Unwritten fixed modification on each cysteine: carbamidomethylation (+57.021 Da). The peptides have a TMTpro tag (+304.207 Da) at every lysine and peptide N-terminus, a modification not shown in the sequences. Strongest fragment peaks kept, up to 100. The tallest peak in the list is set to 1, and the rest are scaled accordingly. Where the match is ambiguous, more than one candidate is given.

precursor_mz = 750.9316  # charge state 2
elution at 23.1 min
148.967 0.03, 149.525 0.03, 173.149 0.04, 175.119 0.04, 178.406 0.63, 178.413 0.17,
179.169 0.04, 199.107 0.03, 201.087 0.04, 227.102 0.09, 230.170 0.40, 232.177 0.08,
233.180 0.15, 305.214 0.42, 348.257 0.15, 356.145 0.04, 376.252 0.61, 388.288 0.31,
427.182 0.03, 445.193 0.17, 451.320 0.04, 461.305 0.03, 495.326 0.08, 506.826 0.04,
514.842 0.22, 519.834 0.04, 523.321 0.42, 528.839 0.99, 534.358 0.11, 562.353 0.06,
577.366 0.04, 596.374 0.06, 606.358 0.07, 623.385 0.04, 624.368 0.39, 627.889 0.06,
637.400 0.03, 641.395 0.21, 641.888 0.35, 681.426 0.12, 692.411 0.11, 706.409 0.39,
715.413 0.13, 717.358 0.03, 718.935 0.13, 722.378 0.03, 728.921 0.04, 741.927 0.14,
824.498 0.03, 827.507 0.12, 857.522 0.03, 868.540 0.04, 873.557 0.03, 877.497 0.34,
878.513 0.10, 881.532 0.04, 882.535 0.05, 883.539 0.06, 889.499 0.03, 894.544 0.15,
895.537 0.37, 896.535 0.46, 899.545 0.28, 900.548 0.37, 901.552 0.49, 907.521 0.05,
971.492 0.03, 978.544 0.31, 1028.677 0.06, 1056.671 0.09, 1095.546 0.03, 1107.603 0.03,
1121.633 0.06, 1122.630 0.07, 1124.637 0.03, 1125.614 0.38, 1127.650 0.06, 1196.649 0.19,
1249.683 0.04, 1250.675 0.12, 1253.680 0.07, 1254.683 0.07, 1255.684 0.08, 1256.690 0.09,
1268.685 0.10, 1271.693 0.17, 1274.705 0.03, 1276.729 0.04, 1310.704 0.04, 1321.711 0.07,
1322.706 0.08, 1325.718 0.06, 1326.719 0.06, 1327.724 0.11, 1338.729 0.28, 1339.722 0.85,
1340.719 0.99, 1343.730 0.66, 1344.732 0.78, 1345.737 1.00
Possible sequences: {"AFTKPEEA": "99%"}
Modifications: only the fixed ones; Chemical formula: C56[13C]14H111N11[15N]4O20; Precursor mass error: +0.4 ppm; Share of listed intensity explained: 32%; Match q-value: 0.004; From protein: Trifunctional purine biosynthetic protein adenosine-3 (GART, P22102); Organism: Homo sapiens; Neutral mass: 1499.849 Da; Specificity: one end was not made by the enzyme; Stretches of unproven order: none
Matched peaks:
y2-H2O: 201.087
cleaved tag: 305.214
a1: 348.257
int PEE: 356.145
b1: 376.252
y4-H2O: 427.182
y4: 445.193
a2: 495.326
b4-H2O(2+): 519.834
b2: 523.321
b4(2+): 528.839
b5(2+): 577.366
a3: 596.374
b3-H2O: 606.358
b3: 624.368
b6(2+): 641.888
int FTK: 681.426
b7(2+): 706.409
p-H2O(2+): 741.927
y5: 877.497
y6: 978.544
a4: 1028.677
b4: 1056.671
y7-H2O: 1107.603
y7: 1125.614

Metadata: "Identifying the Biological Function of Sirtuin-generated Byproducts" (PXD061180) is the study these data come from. This one is from Homo sapiens. Sample details: strain: HCT116; material: cell lysate; extract: soluble fraction after 48-58 °C heat gradient; multiplexed treatments: water control, O-acetyl-ADP-ribose, ADP-ribose, nicotinamide, NAD, AMP (1 mM each). The protein sample was treated with trypsin for digestion. The instrument was Orbitrap Fusion Lumos, and the fragmentation method was HCD.